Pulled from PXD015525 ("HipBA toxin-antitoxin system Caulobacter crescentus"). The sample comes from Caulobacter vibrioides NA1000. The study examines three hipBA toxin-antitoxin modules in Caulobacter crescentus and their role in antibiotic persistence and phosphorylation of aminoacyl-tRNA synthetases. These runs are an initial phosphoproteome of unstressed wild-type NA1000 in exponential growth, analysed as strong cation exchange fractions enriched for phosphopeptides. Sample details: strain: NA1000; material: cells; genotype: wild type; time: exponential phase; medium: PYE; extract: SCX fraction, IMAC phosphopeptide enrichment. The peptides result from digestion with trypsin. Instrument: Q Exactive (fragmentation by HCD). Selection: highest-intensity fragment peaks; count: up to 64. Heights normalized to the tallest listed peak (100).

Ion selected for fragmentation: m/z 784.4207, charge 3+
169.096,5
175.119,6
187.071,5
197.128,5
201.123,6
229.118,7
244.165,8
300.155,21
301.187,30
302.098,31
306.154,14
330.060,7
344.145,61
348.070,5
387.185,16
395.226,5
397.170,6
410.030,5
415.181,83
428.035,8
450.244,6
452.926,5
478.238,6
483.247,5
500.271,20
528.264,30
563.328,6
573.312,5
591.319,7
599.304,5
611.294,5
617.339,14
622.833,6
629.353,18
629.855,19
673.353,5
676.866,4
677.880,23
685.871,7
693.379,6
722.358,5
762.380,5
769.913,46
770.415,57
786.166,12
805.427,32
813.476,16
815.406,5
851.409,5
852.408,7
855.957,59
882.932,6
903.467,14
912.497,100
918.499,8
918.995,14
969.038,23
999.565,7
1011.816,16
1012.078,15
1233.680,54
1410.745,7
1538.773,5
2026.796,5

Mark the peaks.
y2 +PK (244.165), y3 +G (301.187), y9 (813.476), y10 +W (999.565), y12 +PH (1233.680), y12^2 (617.339), y13^2 +H (685.871), y15^2 +PA (769.913), y16^2 +A (805.427), y17^2 +T (855.957), y18^2 +I (912.497), y19^2 +I (969.038), b2 +LD (229.118), b3 +D (344.145), b4 +A (415.181), b5 +I (528.264), b14 (1538.773), y13-H2O^2 (676.866), b4-H2O (397.170), a2 (201.123), a4 (387.185), a5 (500.271), int AP (169.096), int DA (187.071), int DAI (300.155), int DDA (302.098), int PAH (306.154), y15^2 isotope (770.415)

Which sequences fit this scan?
{"LDDAIITAPAHPHWSGAALIGPK": "high"}